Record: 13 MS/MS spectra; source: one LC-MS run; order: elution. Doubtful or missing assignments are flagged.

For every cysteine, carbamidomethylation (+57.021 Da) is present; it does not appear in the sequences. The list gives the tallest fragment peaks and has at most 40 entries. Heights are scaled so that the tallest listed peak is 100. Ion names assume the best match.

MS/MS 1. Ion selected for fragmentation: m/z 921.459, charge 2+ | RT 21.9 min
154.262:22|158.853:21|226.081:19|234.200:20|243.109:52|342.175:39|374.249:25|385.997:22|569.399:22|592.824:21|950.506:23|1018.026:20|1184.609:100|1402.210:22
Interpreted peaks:
y10	1184.609
b2	243.109
b3	342.175
y3	374.249
y8	950.506
y10²⁺	592.824
b2-NH3	226.081
ID: NQVAMNPHNTVFDAKR (strong, 90%)
Formula: C78H124N26O24S
Bond coverage: 5 of 15

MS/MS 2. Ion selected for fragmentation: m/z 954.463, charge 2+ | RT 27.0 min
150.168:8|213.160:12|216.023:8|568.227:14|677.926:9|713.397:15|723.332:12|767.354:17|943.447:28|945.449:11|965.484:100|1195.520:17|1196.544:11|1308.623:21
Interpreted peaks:
y8	965.484
b8	943.447
y11	1308.623
y10	1195.520
b6	713.397
y12²⁺	723.332
b2	213.160
p-H2O²⁺	945.449
ID: VLYSHLDDPHGQEIER (strong, 90%)
Formula: C83H126N24O28
Bond coverage: 5 of 15

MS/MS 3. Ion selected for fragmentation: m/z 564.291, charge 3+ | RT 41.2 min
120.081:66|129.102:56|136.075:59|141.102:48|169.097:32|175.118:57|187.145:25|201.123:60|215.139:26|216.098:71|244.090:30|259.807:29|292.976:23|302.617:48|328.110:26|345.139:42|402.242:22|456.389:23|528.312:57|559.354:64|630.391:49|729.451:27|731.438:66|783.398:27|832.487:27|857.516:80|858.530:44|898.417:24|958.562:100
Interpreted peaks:
b2	216.098
y7	731.438
y5	559.354
y1	175.118
y6	630.391
b3	345.139
int(AGD)	244.090
y8	832.487
b3-NH3	328.110
ID: TNEIAGDGTTTATVLAR (strong, 90%)
Formula: C69H119N21O28
Bond coverage: 7 of 16

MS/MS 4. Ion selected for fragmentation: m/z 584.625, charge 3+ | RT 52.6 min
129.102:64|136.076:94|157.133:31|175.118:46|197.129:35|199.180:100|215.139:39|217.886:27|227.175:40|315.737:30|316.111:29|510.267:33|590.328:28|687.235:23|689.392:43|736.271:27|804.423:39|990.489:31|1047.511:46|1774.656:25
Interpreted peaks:
a2	199.180
Imm-Y	136.076
y1-H2O	129.102
y9	1047.511
y6	689.392
b2	227.175
y7	804.423
y8	990.489
int(ADE)	316.111
y5	590.328
ID: LLADEYGWDVTDARK (strong, 90%)
Formula: C78H118N20O26
Bond coverage: 6 of 14

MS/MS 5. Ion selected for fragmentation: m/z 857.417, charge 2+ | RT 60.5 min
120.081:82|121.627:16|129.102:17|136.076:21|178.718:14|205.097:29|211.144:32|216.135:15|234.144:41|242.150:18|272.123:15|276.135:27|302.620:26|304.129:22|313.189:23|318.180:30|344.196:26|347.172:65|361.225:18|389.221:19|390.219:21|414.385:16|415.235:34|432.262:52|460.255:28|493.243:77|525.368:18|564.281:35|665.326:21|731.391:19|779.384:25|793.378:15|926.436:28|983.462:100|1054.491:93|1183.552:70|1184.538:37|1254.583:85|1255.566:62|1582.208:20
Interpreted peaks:
y9	983.462
y10	1054.491
y12	1254.583
Imm-F	120.081
y4	493.243
y11	1183.552
b4	347.172
a5	432.262
y2	234.144
y5	564.281
int(FGL)	318.180
int(FG)	205.097
b5	460.255
y8	926.436
int(AFG)	276.135
y7	779.384
y6	665.326
int(AFGL)	389.221
int(GLA)	242.150
y1-H2O	129.102
y2-H2O	216.135
int(AEA)	272.123
ID: AAFGLAEAGFNTACVSK (very strong, 99%)
Formula: C75H116N20O24S
Bond coverage: 11 of 16

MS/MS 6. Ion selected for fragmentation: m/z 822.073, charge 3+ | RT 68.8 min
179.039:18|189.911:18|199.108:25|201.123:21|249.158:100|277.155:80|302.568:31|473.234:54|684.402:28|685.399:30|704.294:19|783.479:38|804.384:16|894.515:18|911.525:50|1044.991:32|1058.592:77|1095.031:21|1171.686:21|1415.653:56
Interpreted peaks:
a2	249.158
b2	277.155
y12	1415.653
y4	473.234
y18²⁺	1044.991
y6	704.294
ID: YLVSQGCIKPLCDLLACPDNK (strong, 90%)
Formula: C106H174N28O33S3
Bond coverage: 5 of 20

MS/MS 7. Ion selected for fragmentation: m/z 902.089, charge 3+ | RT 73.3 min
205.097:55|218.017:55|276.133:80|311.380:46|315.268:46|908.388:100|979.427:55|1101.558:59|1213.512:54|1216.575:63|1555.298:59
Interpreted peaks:
y9	908.388
b3	276.133
b10	1101.558
b2	205.097
y10	979.427
y12	1213.512
ID: GFAAEIDRLQNFESFASNDDSTAAK (strong, 90%)
Formula: C116H174N32O43
Bond coverage: 6 of 24

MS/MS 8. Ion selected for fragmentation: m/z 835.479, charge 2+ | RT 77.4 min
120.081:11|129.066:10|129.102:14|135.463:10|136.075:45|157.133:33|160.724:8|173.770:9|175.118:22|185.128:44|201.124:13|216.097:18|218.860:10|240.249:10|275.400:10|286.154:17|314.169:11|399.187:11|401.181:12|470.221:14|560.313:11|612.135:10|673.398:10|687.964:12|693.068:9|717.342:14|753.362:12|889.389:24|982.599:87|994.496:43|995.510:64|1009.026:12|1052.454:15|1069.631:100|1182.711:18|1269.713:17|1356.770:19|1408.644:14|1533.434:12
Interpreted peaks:
y10	1069.631
y9	982.599
b2	185.128
a2	157.133
y1	175.118
y13	1356.770
y11	1182.711
b5-H2O	470.221
int(SI)	201.124
y5	560.313
b3	314.169
y6	673.398
ID: ALESSISPIVILASNR (very strong, 99%)
Formula: C73H128N20O24
Bond coverage: 8 of 15

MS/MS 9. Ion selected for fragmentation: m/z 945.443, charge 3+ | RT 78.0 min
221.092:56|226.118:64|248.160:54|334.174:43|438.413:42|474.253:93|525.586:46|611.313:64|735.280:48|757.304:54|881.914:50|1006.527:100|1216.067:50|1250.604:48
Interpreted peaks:
y9	1006.527
y4	474.253
y5	611.313
int(PQ)	226.118
b2	221.092
y2	248.160
y15²⁺	881.914
y11	1250.604
b3	334.174
ID: GYLWNYGAFPQTWEDPNAIHPETK (strong, 90%)
Formula: C133H180N32O38
Bond coverage: 8 of 23

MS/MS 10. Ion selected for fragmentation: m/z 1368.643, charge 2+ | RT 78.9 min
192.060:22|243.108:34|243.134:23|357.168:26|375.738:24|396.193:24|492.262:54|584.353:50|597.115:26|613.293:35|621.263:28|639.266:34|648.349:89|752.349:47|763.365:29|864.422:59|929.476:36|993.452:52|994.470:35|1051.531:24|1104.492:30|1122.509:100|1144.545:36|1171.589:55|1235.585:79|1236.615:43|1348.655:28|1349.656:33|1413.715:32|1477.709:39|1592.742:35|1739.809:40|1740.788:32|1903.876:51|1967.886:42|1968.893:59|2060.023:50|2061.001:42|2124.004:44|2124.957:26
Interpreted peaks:
y10	1122.509
y6	648.349
y11	1235.585
y17 13C	1968.893
y8	864.422
y11-CH4SO	1171.589
y4	492.262
y9	993.452
y6-CH4SO	584.353
b7-NH3	752.349
y19	2124.004
y17	1967.886
y15	1739.809
y13	1477.709
b10	1144.545
y14	1592.742
b5	613.293
int(NQ)	243.108
y12 13C	1349.656
y13-CH4SO	1413.715
y10-H2O	1104.492
y7	763.365
y12	1348.655
b2	243.134
ID: IENQQGVNNFDEILEETDGVM[+15.9949]VAR (very strong, 99%)
Formula: C114H182N32O44S
Bond coverage: 14 of 23

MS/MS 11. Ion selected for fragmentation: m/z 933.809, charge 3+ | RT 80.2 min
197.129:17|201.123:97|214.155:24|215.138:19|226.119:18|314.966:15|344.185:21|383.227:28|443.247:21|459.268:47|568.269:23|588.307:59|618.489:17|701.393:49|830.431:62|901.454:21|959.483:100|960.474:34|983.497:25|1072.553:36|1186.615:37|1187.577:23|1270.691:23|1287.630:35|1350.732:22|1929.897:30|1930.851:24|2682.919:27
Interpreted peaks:
y8	959.483
b2	201.123
y7	830.431
y5	588.307
y6	701.393
y4	459.268
y10	1186.615
y9	1072.553
y11	1287.630
y16	1929.897
b4-H2O	383.227
int(VTLE)	443.247
int(TL)	215.138
int(TL-H2O)	197.129
ID: SLVTLEVKPWDDETNLEELEANVR (strong, 90%)
Formula: C122H195N31O44
Bond coverage: 10 of 23

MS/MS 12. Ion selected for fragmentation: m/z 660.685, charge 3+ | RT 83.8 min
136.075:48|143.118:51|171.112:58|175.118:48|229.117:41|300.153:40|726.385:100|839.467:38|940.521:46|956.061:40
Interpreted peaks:
y6	726.385
b2	171.112
a2	143.118
y1	175.118
Imm-Y	136.075
y8	940.521
int(VE)	229.117
b3	300.153
y7	839.467
ID: AVEIGLVDNETLGYFLAR (strong, 90%)
Formula: C90H142N22O28
Bond coverage: 6 of 17

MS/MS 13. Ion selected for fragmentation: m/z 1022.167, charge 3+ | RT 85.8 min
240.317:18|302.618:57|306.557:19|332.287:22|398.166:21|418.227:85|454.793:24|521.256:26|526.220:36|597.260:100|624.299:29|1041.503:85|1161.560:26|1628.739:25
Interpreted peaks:
b7	597.260
y11	1041.503
y4	418.227
b6	526.220
y11²⁺	521.256
b23²⁺	1161.560
b5	398.166
ID: [-17.0265]-QATGGQAFPQSVFDHWAVLPGGSPLDPSSK (weak, 60%)

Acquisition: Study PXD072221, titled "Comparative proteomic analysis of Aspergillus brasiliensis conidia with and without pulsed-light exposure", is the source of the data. Organism: Aspergillus brasiliensis CBS 101740. Experimental condition: strain: CBS 101740; material: conidia; treatment: untreated control; dose: 0 J/cm2. Digestion: trypsin. The peptides were measured on Q Exactive HF.